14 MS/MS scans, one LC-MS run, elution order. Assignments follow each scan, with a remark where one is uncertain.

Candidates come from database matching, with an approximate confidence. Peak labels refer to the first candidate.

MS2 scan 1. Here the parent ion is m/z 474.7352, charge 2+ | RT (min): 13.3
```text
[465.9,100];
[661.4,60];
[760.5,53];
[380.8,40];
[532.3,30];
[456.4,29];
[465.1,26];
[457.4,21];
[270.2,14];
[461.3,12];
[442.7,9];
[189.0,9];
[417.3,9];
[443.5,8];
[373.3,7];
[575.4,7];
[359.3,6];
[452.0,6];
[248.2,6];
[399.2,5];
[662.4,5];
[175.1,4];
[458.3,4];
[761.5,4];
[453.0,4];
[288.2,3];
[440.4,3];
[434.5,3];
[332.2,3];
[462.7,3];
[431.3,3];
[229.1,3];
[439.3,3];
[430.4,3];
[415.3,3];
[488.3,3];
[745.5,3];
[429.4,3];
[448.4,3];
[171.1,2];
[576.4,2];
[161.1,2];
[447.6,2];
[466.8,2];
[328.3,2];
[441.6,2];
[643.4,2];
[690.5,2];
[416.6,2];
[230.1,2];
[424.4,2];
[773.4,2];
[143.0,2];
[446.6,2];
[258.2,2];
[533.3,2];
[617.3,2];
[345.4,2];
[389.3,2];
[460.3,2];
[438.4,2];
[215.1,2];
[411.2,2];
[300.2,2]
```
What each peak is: 332.2 y3 +NAK; 461.3 y4 +E; 532.3 y5 +A; 661.4 y6 +E; 760.5 y7 +V; 380.8 y7(2+); 431.3 y8(2+) +T; 189.0 b2 +ST; 288.2 b3 +V; 417.3 b4 +E; 488.3 b5 +A; 617.3 b6 +E; 643.4 y6-18; 171.1 b2-18; 270.2 b3-18; 399.2 b4-18; 161.1 a2; 465.9 prec-18(2+); 533.3 y5 13C; 662.4 y6 13C; 761.5 y7 13C
Candidates, best first:
#1 STVEAENAK (prob. 0.95)
Molecular formula: C38H65N11O17
Precursor error: -0.2 ppm
Matched intensity: 64%

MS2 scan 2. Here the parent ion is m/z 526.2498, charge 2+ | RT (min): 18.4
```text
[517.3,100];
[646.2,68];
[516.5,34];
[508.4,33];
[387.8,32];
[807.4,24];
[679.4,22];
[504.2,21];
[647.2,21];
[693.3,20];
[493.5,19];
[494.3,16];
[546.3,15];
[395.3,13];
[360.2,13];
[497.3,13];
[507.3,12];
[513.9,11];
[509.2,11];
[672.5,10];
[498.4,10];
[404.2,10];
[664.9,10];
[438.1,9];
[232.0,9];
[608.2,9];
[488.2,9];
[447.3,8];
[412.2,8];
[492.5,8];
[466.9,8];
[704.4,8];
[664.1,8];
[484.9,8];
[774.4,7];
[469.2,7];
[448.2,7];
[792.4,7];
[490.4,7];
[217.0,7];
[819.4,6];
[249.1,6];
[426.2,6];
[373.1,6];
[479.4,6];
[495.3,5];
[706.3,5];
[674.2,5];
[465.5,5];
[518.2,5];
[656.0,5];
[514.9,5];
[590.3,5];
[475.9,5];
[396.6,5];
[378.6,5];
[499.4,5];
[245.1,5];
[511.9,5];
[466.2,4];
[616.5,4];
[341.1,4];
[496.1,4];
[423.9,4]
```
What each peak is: -
Candidates, best first: no peptide assigned

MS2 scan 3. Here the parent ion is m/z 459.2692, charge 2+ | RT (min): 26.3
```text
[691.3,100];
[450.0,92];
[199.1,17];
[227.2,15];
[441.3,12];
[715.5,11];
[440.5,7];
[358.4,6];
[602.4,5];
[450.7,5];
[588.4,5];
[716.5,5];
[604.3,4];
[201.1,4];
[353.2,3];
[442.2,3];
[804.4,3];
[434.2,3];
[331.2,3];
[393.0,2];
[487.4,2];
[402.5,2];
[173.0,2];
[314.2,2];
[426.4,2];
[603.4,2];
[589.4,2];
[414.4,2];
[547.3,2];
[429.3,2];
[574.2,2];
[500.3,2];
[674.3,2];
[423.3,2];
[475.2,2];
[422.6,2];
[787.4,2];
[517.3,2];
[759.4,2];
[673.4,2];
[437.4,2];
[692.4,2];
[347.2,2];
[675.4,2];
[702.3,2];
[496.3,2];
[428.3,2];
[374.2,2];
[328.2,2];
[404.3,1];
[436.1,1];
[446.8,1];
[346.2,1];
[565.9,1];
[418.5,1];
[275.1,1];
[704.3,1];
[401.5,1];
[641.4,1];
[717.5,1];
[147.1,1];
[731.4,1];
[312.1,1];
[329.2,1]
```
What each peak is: -
Candidates, best first: no peptide assigned

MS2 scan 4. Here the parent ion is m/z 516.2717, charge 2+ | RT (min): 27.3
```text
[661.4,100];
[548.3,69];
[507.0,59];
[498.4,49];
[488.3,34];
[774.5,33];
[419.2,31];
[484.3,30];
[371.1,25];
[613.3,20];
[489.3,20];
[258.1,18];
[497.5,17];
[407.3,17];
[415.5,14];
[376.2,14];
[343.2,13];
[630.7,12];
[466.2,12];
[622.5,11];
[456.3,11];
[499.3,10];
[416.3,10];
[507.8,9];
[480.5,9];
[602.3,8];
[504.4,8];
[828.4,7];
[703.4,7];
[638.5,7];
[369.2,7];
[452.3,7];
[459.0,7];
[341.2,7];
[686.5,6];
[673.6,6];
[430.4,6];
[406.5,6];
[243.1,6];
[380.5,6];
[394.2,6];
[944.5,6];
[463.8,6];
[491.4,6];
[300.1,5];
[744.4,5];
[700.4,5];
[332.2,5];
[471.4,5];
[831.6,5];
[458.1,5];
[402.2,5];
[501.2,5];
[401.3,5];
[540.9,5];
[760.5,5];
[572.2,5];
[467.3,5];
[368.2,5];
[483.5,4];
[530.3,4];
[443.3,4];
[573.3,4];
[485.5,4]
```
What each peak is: 332.2 y3 +QGK; 419.2 y4 +S; 548.3 y5 +E; 661.4 y6 +L; 774.5 y7 +I; 452.3 y8(2+) +E; 258.1 b3 +AGE; 371.1 b4 +I; 484.3 b5 +L; 613.3 b6 +E; 700.4 b7 +S; 828.4 b8 +Q; 401.3 y4-18; 402.2 y4-17; 530.3 y5-18; 466.2 b5-18; 343.2 a4; 456.3 a5; 507.0 prec-18(2+); 467.3 b5-18 13C
Candidates, best first:
#1 AGEILESQGK (prob. 0.99)
Molecular formula: C43H74N12O17
Precursor error: -0.6 ppm
Matched intensity: 54%

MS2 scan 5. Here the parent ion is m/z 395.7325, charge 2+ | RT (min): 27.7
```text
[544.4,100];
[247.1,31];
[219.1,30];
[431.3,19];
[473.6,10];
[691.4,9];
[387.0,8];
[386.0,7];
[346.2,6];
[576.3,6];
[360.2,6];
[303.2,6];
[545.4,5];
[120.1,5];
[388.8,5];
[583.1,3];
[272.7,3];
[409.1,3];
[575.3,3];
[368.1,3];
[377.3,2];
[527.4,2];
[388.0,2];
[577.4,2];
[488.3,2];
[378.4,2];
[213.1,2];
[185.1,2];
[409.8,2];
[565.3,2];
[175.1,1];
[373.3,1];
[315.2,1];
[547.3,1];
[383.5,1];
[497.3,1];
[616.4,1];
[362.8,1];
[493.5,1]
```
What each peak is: 303.2 y2 +QR; 544.4 y5 +IAG; 272.7 y5(2+); 691.4 y6 +F; 346.2 y6(2+); 247.1 b2 +VF; 488.3 b5 +IAG; 527.4 y5-17; 219.1 a2; 431.3 y4 or b4; 120.1 F immonium; 545.4 y5 13C
Candidates, best first:
#1 VFIAGQR (prob. 0.85)
Molecular formula: C36H59N11O9
Precursor error: +0.9 ppm
Matched intensity: 73%

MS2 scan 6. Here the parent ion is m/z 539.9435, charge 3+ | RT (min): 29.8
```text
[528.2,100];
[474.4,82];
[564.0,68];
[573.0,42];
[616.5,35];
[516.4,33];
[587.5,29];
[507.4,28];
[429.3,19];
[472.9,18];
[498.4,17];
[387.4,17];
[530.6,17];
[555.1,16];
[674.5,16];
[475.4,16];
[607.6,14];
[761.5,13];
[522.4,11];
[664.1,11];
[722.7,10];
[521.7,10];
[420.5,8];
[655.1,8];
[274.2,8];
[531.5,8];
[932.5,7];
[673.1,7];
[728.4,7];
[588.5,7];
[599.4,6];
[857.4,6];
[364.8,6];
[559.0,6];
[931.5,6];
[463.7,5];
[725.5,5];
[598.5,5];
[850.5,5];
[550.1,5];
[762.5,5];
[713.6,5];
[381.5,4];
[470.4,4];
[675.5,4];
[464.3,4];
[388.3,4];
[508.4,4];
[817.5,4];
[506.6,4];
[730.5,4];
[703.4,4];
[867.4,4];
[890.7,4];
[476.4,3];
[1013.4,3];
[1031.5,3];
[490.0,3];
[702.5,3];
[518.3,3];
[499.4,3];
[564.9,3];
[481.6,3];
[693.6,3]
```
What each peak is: -
Candidates, best first: no confident match

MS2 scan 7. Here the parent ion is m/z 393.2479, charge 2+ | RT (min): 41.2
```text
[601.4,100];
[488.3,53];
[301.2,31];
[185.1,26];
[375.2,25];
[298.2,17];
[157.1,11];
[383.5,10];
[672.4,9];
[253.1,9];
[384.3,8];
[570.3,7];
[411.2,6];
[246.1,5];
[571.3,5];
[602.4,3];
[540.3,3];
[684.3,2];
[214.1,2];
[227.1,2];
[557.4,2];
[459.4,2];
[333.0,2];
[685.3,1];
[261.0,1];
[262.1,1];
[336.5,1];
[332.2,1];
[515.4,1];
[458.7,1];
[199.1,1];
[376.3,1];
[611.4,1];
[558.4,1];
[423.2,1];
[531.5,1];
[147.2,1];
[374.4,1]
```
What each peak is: 246.1 y2 +AR; 375.2 y3 +E; 488.3 y4 +L; 601.4 y5 +I; 301.2 y5(2+); 672.4 y6 +A; 185.1 b2 +LA; 298.2 b3 +I; 411.2 b4 +L; 540.3 b5 +E; 611.4 b6 +A; 157.1 a2 or y1-18; 376.3 y3 13C; 602.4 y5 13C
Candidates, best first:
#1 LAILEAR (prob. 0.95)
Molecular formula: C35H64N10O10
Precursor error: +0.7 ppm
Matched intensity: 82%

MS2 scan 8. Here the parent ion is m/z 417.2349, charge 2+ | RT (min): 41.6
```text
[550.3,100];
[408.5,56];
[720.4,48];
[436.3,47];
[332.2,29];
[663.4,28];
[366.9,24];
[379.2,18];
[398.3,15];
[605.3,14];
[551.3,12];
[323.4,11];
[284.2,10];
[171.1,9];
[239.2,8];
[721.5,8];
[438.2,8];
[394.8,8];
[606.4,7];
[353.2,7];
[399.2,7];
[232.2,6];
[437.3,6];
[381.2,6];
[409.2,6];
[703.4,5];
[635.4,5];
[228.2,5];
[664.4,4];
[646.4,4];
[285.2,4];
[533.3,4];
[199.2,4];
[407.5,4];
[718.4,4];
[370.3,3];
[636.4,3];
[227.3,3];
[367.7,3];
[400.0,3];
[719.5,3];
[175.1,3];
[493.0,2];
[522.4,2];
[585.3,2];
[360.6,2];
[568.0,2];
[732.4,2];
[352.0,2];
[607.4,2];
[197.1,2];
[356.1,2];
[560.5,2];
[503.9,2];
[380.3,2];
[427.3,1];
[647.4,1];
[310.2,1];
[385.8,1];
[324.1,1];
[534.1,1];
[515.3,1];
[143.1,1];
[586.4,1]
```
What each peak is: 175.1 y1 +R; 232.2 y2 +G; 379.2 y3 +F; 436.3 y4 +G; 550.3 y5 +N; 663.4 y6 +I; 332.2 y6(2+); 720.4 y7 +G; 171.1 b2 +IG; 284.2 b3 +I; 398.3 b4 +N; 533.3 y5-17; 646.4 y6-17; 703.4 y7-17; 381.2 b4-17; 438.2 b5-17; 585.3 b6-17; 370.3 a4; 408.5 prec-18(2+); 551.3 y5 13C; 647.4 y6-17 13C; 664.4 y6 13C; 721.5 y7 13C
Candidates, best first:
#1 IGINGFGR (prob. 0.95)
Molecular formula: C37H60N12O10
Precursor error: -0.3 ppm
Matched intensity: 71%

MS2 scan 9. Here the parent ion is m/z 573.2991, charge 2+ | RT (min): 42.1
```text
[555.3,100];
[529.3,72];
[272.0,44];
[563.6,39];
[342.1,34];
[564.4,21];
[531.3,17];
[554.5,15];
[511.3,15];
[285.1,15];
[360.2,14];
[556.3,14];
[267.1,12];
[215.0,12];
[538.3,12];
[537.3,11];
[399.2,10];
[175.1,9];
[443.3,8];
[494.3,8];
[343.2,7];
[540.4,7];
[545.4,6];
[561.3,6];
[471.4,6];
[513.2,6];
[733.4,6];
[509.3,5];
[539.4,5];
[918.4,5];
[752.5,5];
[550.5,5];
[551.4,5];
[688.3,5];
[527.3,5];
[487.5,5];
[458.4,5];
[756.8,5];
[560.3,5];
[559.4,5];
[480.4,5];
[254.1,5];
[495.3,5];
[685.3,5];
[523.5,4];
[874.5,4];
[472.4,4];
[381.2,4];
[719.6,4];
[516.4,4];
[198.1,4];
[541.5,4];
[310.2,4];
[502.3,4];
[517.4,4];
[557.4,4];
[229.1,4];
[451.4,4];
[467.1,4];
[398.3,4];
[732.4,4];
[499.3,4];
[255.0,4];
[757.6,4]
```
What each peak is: -
Candidates, best first: no reliable match

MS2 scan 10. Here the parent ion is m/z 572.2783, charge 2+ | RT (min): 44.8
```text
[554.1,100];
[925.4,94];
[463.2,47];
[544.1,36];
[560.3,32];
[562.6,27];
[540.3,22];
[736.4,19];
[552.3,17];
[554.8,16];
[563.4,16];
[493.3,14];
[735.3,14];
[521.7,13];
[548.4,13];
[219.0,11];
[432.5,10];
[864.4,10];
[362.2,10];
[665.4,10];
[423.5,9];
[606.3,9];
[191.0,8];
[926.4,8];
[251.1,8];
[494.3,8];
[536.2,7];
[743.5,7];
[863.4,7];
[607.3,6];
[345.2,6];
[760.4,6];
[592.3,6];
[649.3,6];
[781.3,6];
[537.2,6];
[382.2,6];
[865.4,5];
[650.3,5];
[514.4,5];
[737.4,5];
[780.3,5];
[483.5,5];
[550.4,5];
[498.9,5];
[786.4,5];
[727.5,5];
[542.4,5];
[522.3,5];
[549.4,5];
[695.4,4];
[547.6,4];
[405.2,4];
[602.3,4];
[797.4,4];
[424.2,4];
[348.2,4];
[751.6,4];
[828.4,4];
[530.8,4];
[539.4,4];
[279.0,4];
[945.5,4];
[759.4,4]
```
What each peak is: -
Candidates, best first: no peptide assigned

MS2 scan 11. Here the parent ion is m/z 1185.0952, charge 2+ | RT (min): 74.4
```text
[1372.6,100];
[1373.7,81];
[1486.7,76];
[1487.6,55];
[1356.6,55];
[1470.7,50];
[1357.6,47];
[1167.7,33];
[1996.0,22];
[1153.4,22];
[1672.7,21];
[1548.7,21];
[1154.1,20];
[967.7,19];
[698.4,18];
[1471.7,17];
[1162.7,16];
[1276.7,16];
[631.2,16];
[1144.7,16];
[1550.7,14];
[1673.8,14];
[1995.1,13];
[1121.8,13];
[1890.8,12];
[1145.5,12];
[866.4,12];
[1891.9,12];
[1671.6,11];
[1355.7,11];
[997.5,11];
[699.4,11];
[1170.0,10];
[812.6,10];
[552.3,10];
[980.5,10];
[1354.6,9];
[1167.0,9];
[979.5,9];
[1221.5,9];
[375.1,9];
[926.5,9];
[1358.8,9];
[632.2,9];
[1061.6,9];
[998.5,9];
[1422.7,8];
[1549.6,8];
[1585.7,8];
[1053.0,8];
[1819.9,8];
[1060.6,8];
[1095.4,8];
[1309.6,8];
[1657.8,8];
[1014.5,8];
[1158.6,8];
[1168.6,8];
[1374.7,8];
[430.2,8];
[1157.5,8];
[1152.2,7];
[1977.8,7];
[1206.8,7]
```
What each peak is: 375.1 y3 +VEK; 698.4 y6 +PLL; 812.6 y7 +N; 1060.6 y9 +TM[+15.9949]; 1372.6 y12 +PNT; 1486.7 y13 +N; 1585.7 y14 +V; 1672.7 y15 +S; 1819.9 y16 +F; 997.5 b9; 1309.6 b12 +PNT; 1671.6 b15 +TM[+15.9949]N; 1995.1 b18 +PLL; 1354.6 y12-18; 979.5 b9-18; 980.5 b9-17; 1977.8 b18-17; 699.4 y6 13C; 998.5 b9 13C; 1373.7 y12 13C; 1487.6 y13 13C; 1673.8 y15 13C
Candidates, best first:
#1 MAFISFSVNPNTTM[+15.9949]NPLLVEK (prob. 0.90)
Molecular formula: C106H169N25O32S2
Precursor error: -2.0 ppm
Matched intensity: 45%

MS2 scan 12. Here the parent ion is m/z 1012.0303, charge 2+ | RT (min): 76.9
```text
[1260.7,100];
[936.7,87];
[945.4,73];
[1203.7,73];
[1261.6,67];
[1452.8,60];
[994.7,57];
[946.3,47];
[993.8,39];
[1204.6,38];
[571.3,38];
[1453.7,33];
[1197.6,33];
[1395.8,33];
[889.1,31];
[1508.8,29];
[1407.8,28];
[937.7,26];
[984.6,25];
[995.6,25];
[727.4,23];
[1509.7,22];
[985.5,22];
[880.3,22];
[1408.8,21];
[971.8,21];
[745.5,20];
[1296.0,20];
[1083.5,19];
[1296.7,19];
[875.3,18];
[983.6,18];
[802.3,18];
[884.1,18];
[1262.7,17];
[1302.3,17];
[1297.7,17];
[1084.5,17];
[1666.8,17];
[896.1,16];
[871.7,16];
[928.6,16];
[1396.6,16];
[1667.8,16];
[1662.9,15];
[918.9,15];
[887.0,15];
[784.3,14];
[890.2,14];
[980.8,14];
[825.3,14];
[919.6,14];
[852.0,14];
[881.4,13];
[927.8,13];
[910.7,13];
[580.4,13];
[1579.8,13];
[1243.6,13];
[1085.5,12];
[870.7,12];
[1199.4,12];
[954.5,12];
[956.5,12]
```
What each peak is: 571.3 y5; 1203.7 y11; 1260.7 y12 +G; 1407.8 y13 +F; 1508.8 y14 +T; 1579.8 y15 +A; 1666.8 y16 +S; 1452.8 b15; 1662.9 b17 +PL; 889.1 b18(2+) +N; 1243.6 y12-17; 745.5 b8-18; 956.5 b11-18; 936.7 y8 or b19-18(2+); 1204.6 y11 13C; 1261.6 y12 13C; 1408.8 y13 13C; 1453.7 b15 13C; 1509.7 y14 13C; 1667.8 y16 13C
Candidates, best first:
#1 SVAVSATFGPGIHLDPLNLD (prob. 0.99)
Molecular formula: C91H143N23O29
Precursor error: +1.9 ppm
Matched intensity: 44%

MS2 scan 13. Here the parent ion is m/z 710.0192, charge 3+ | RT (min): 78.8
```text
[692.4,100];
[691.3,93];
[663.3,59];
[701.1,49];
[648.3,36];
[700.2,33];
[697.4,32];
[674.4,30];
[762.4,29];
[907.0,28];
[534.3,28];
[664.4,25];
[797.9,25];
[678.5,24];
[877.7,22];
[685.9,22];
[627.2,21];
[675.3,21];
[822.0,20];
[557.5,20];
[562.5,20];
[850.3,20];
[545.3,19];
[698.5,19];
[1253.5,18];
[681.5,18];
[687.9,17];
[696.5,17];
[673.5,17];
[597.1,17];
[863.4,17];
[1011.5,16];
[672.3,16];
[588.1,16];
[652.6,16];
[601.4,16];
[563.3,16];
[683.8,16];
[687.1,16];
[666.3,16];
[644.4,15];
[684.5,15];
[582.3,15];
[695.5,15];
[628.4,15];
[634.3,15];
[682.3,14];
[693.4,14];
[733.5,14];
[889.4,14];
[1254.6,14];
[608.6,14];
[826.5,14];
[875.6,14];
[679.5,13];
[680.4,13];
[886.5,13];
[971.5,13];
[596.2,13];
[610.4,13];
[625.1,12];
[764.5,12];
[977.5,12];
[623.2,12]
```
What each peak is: -
Candidates, best first: unknown

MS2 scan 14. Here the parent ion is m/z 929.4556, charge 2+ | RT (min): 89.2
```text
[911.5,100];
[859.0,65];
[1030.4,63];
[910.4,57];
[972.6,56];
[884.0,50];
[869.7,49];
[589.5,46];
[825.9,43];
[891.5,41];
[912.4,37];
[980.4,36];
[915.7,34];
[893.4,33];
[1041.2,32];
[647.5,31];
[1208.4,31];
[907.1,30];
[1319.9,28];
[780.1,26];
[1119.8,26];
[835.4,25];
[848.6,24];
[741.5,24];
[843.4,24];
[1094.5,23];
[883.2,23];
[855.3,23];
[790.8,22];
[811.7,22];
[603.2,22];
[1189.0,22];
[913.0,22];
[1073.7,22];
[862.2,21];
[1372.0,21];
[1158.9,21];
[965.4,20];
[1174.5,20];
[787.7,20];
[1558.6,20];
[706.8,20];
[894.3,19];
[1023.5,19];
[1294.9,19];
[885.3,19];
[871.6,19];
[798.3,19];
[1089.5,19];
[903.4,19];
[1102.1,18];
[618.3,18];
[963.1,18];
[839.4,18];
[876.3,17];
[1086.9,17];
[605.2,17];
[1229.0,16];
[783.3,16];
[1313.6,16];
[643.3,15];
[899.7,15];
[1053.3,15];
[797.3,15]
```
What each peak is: -
Candidates, best first: none found

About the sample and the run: Protein digestion was performed with trypsin. The mass spectrometer used was LTQ Orbitrap Velos, with CID as the fragmentation method. Fragment m/z values are accurate only to about 0.5.